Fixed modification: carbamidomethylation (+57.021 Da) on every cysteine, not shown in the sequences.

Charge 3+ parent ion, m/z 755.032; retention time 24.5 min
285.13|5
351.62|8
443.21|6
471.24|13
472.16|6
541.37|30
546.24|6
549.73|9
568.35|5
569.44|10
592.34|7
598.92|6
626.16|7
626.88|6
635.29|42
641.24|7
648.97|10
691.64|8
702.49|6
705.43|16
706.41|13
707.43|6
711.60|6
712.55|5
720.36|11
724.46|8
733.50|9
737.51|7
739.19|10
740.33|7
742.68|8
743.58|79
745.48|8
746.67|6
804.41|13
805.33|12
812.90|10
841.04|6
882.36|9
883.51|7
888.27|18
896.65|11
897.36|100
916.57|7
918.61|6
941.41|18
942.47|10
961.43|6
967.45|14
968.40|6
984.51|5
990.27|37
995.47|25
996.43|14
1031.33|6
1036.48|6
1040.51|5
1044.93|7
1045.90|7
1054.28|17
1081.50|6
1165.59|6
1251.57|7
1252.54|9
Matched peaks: 285.13 b(3), 351.62 y(7)^2+, 471.24 b(5), 546.24 y(6), 549.73 y(11)^2+, 569.44 y(12)-18^2+, 635.29 y(13)^2+, 641.24 b(7), 648.97 b(21)^3+, 691.64 y(14)^2+, 702.49 y(7), 882.36 b(10), 888.27 y(9) or b(19)^2+, 897.36 y(19)^2+, 916.57 b(20)^2+, 961.43 y(20)^2+, 967.45 a(11), 984.51 y(10)-17, 990.27 y(21)^2+, 995.47 b(11), 996.43 b(11) isotope, 1044.93 b(23)^2+, 1081.50 y(11)-17, 1165.59 b(13), 1251.57 y(13)-17
Rank 1: GARGEP(ox)GPSGLP(ox)GPP(ox)GERGGP(ox)GSR, possible; GARGEP(ox)GPSGLP(ox)GP(ox)PGERGGP(ox)GSR, unlikely
Neutral mass: 2262.074 Da

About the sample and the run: Species sampled: Mus musculus. Sample conditions: strain: C57BL/6J; material: soleus muscle; treatment: hypergravity. Protease used: trypsin. Data acquired on LTQ Orbitrap Elite. The fragment scans are low resolution (about ±0.5 m/z).